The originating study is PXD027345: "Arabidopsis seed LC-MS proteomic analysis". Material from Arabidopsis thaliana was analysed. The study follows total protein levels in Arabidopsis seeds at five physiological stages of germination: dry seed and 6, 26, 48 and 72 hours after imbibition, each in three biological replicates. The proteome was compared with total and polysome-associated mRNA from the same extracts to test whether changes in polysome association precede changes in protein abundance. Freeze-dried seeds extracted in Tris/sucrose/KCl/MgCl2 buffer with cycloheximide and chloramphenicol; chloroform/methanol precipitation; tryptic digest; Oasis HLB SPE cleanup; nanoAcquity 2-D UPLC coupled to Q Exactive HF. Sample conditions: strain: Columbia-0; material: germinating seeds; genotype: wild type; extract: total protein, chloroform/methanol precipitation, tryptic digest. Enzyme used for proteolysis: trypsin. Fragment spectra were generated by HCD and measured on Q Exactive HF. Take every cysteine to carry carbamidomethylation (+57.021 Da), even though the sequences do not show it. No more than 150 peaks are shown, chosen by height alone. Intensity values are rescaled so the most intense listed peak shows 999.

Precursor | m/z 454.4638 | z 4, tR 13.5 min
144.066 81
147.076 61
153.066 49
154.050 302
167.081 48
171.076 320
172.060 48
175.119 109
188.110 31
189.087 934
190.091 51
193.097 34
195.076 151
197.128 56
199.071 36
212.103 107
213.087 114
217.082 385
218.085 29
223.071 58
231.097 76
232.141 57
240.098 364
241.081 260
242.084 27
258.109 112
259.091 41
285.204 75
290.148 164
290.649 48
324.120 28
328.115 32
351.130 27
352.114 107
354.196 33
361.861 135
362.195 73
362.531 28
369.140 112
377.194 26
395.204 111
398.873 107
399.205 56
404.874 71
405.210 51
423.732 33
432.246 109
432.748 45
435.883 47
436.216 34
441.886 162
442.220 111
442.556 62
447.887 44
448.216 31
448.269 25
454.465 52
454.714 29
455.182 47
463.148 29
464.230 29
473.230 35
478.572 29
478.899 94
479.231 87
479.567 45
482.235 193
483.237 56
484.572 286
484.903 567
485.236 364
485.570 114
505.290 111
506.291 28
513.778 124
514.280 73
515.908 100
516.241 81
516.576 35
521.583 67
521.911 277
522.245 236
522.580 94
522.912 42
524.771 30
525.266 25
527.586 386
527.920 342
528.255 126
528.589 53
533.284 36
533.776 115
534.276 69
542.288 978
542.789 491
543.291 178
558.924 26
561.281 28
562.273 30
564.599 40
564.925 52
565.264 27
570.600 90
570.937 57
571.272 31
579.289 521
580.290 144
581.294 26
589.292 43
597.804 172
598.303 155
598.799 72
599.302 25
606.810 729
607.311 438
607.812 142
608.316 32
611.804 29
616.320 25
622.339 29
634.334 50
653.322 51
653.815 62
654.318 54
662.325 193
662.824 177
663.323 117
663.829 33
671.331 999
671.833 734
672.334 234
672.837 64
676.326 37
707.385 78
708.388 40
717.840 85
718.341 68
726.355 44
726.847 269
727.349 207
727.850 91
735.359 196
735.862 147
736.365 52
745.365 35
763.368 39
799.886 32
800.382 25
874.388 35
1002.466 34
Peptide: SEEQEEGYRKPSYGR
Confidence: confident
Lower-ranked matches: none close
PTMs: none | Molecular formula: C76H115N23O29 | Theoretical neutral mass: 1813.8231 Da | Error: +1.6 ppm | Protein match: Uncharacterized protein At5g39570 (At5g39570, Q9FKA5)
Fragment ions:
y_1	175.12
a_2	189.09
a_2 iso1	190.09
b_2-H2O	199.07
b_2	217.08
b_2 iso1	218.09
internal EE-CO	231.10
y_2	232.14
internal EQ-H2O	240.10
internal EE-H2O	241.08
internal EE-H2O iso1	242.08
internal EQ	258.11
internal EE	259.09
internal RK	285.20
y_5^2+	290.15
y_5^2+ iso1	290.65
b_3-H2O	328.12
y_6^2+	354.20
y_9^3+	361.86
y_9^3+ iso1	362.20
y_9^3+ iso2	362.53
y_3-H2O	377.19
y_3	395.20
y_10^3+	404.87
y_10^3+ iso1	405.21
y_7-NH3^2+	423.73
y_7^2+	432.25
y_7^2+ iso1	432.75
y_11^3+	447.89
internal YRK	448.27
parent^4+	454.47
parent^4+ iso1	454.71
y_4-H2O	464.23
y_4	482.24
y_4 iso1	483.24
internal GYRK	505.29
internal GYRK iso1	506.29
y_8^2+	513.78
y_8^2+ iso1	514.28
y_9-H2O^2+	533.28
y_9-NH3^2+	533.78
y_9-NH3^2+ iso1	534.28
y_9^2+	542.29
y_9^2+ iso1	542.79
y_9^2+ iso2	543.29
y_5-H2O	561.28
y_5	579.29
y_5 iso1	580.29
y_5 iso2	581.29
y_10-H2O^2+	597.80
y_10-H2O^2+ iso1	598.30
y_10-H2O^2+ iso2	598.80
y_10-H2O^2+ iso3	599.30
y_10^2+	606.81
y_10^2+ iso1	607.31
y_10^2+ iso2	607.81
y_10^2+ iso3	608.32
y_11-H2O^2+	662.33
y_11-H2O^2+ iso1	662.82
y_11-H2O^2+ iso2	663.32
y_11-H2O^2+ iso3	663.83
y_11^2+	671.33
y_11^2+ iso1	671.83
y_11^2+ iso2	672.33
y_11^2+ iso3	672.84
y_6	707.39
y_6 iso1	708.39
y_12-H2O^2+	726.36
y_12-NH3^2+	726.85
y_12-NH3^2+ iso1	727.35
y_12-NH3^2+ iso2	727.85
y_12^2+	735.36
y_12^2+ iso1	735.86
y_12^2+ iso2	736.37
y_13^2+	799.89
y_13^2+ iso1	800.38